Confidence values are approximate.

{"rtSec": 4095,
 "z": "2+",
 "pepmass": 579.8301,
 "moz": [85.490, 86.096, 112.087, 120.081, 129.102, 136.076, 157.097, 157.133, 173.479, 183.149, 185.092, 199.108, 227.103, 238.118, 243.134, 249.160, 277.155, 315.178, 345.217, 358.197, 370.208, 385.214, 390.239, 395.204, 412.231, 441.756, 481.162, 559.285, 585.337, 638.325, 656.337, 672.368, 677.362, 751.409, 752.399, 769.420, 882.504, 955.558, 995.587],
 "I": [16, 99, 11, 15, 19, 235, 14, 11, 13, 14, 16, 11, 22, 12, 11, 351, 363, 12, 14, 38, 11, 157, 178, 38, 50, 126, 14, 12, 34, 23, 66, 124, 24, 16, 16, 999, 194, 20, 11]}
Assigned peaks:
769.420,y7
277.155,b2
249.160,a2
136.076,imm Y
882.504,y8
390.239,b3
385.214,y7^2+
441.756,y8^2+
672.368,y6
86.096,imm L/I
412.231,int. PSAR
358.197,y3
585.337,y5
638.325,int. PSARPE
227.103,int. PE
752.399,y7-17
185.092,int. PS
751.409,y7-18
157.097,int. PS-28
315.178,int. SAR
112.087,imm R-17
199.108,int. PE-28
243.134,y2-18
995.587,y9
Hits:
* YLLPSARPEL (confidence 99%)
Calculated monoisotopic mass: 1157.6445 Da
Backbone bonds with an ion: 6 of 9
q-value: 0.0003
Source protein: Dual E2 ubiquitin-conjugating enzyme/E3 ubiquitin-protein ligase BIRC6 (BIRC6, Q9NR09)
Location: 261-270
Taxon: Homo sapiens
Measured neutral mass: 1157.646 Da
Order taken from the database: A6-R7, P8-L10

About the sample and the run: Taxon: Homo sapiens. The sample: run type: fraction series; strain: SK-N-MC expressing HLA-A*02:01; material: cells; health: Ewing sarcoma; treatment: interferon gamma; dose: 100 IU/mL; time: 24 h; extract: HLA class I peptides (bb7.2 immunoprecipitation); fraction: 2. No protease digestion was performed before the peptides were measured. Which instrument and fragmentation? Orbitrap Fusion and HCD.